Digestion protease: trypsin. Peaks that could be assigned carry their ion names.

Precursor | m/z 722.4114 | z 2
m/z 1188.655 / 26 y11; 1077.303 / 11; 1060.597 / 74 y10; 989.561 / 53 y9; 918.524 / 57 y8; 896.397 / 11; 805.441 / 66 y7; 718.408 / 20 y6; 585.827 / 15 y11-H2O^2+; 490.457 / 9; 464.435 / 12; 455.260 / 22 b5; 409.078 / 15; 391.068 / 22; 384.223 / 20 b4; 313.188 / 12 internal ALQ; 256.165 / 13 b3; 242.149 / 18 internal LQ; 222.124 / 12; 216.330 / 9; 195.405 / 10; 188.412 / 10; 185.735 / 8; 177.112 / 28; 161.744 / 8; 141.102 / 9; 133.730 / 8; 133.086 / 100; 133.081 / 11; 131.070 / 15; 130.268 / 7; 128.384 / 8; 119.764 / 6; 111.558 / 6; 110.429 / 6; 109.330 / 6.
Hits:
#1 AALQAALSTLVETR | 0.90
Modified residues: none
Formula: C62H110N18O21
Precursor mass error: -0.7 ppm
Matched intensity: 53%
Cleavages seen: 6 of 13
Measured neutral mass: 1442.808 Da
Stretches of unproven order: A1-L3, T9-R14